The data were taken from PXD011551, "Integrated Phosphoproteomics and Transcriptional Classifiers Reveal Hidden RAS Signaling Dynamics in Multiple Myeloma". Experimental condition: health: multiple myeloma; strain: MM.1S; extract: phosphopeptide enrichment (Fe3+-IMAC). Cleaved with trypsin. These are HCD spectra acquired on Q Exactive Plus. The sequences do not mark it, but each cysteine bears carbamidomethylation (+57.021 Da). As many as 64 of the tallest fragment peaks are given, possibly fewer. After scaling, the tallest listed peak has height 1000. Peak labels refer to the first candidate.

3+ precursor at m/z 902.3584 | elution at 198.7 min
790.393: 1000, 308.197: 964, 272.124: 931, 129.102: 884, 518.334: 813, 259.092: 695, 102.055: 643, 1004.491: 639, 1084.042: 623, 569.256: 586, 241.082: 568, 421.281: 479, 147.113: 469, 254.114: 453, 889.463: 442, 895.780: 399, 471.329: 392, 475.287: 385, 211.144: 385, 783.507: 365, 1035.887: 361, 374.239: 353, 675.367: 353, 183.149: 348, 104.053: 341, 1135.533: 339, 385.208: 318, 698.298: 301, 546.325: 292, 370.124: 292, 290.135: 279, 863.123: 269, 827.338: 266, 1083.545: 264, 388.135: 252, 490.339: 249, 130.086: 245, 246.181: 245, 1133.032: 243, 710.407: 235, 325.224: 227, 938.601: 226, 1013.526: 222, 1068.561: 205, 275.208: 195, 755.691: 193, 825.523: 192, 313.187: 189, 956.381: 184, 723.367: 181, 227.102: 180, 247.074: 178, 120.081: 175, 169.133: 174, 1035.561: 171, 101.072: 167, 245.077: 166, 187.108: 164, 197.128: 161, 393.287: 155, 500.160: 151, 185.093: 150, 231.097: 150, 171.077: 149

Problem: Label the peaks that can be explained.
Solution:
| m/z | ion |
|---|---|
| 147.113 | y1 +K |
| 246.181 | y2 +V |
| 374.239 | y4 +GA |
| 475.287 | y5 +T |
| 546.325 | y6 +A |
| 675.367 | y7 +E |
| 790.393 | y8 +D |
| 889.463 | y9 +V |
| 1004.491 | y10 +D |
| 1135.533 | y11 +M |
| 129.102 | y1-18 |
| 130.086 | y1-17 |
| 569.256 | b6-98 |
| 698.298 | b7-98 |
| 827.338 | b8-98 |
| 956.381 | b9-98 |
| 370.124 | int(EEE-18) |
| 388.135 | int(EEE) |
| 102.055 | imm(E) |
| 104.053 | imm(M) |

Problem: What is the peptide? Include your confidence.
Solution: GDLS[Phospho]DVEEEEEEEMDVDEATGAVK
ID confidence: almost certain, 99%

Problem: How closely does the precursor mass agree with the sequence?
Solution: We calculate m/z 902.3563, so the error is +2.3 ppm.

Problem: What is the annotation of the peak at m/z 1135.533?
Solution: What appears at m/z 1135.533 is y11, namely the last 11 residues (MDVDEATGAVK), charge 1+.